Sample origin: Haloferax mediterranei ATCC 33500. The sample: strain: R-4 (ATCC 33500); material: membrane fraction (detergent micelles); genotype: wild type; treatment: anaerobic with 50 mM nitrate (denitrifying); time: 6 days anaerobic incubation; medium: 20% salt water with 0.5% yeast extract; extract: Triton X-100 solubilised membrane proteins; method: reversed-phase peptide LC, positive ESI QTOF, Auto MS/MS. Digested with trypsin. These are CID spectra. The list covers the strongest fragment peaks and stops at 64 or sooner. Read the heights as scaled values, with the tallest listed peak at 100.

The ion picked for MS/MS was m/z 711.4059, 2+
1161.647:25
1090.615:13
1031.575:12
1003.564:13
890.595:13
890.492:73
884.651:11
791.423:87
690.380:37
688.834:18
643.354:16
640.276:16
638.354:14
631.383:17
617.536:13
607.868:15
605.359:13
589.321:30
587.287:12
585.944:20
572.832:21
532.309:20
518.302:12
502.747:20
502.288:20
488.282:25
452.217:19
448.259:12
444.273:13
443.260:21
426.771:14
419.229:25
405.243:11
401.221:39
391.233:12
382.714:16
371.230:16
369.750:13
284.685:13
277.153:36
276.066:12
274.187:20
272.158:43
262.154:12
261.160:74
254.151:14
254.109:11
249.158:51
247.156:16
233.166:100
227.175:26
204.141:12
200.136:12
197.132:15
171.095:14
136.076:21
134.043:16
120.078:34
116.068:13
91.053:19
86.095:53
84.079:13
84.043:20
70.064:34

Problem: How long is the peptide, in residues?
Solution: Length: 13 residues.

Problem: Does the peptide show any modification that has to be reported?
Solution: None.

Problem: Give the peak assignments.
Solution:
- y2 +VR, 274.19
- y4 +VD, 488.28
- y5 +T, 589.32
- y6 +T, 690.38
- y7 +T, 791.42
- y8 +V, 890.49
- y9 +L, 1003.56
- y9++, 502.29
- y10 +S, 1090.62
- y11 +A, 1161.65
- b2 +FL, 261.16
- b4 +AS, 419.23
- b5 +L, 532.31
- b6 +V, 631.38
- b4-H2O, 401.22
- a2, 233.17
- a4, 391.23
- internal LAS-H2O, 254.15
- internal LAS, 272.16
- internal ASLV, 371.23
- imm L/I, 86.10
- imm F, 120.08

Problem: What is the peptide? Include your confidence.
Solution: FLASLVTTTVDVR
Confidence: secure, 99%
Next best: none close

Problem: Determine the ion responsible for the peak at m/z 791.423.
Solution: m/z 791.423 corresponds to y7, i.e. the last 7 residues (TTTVDVR), charge 1+.

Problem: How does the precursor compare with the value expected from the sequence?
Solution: Calc. m/z 711.4036, error +3.3 ppm.